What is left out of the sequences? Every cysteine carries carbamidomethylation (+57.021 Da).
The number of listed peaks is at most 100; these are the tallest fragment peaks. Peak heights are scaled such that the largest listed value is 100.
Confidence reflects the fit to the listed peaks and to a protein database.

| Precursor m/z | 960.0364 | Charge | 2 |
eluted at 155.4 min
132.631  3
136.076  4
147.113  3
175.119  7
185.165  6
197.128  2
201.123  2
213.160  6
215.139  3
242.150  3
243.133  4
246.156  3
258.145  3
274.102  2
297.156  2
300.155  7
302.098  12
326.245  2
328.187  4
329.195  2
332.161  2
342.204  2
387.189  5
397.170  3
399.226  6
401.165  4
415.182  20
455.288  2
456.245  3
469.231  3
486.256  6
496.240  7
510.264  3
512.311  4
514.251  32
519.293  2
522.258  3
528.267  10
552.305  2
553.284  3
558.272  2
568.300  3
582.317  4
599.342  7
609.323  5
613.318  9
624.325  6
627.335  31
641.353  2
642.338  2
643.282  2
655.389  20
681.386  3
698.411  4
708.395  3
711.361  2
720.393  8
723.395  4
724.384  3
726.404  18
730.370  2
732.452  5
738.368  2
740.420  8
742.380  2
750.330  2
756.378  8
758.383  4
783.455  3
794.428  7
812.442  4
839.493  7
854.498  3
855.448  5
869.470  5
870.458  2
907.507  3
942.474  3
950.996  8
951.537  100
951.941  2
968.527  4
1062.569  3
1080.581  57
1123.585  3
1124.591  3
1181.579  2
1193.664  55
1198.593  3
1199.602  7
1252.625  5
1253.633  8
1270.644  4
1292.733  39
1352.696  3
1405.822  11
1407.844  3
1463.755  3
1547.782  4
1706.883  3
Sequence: LVDGEIVIEPAQPQALAR [99%]
Elemental formula: C85H143N23O27
Calculated monoisotopic mass: 1918.0524 Da
Mass error: +3.1 ppm
Bonds covered: 11 of 17
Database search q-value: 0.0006
Measured neutral mass: 1918.058 Da
Residues whose order the peaks leave open: L1-V2, G4-E5, P10-A11, P13-L16
Matched peaks: y9 (951.54), y10 (1080.58), y11 (1193.66), y12 (1292.73), b5 (514.25), b6 (627.34), y6 (655.39), internal DGEI (415.18), b7 (726.40), internal DGE (302.10), y13 (1405.82), a6 (599.34), b5-H2O (496.24), y1 (175.12), internal GEI (300.16), b8 (839.49), b2 (213.16), a5 (486.26), internal GEIV (399.23), a2 (185.17), b6-H2O (609.32), internal VDGE (401.17), a7 (698.41), b9 (968.53), internal EI (243.13), b3 (328.19), y7 (783.46), y10-H2O (1062.57), y2 (246.16), internal EI-CO (215.14), b7-H2O (708.40), internal EIVI (455.29), internal EIV (342.20), internal IVI (326.25), internal PAQ (297.16)

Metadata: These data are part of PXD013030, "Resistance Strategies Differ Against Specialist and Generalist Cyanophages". Sample details: organism: Synechococcus; treatment: cyanophage infection. The proteins had been digested by trypsin. The measurements used Q Exactive as the mass spectrometer and HCD for fragmentation.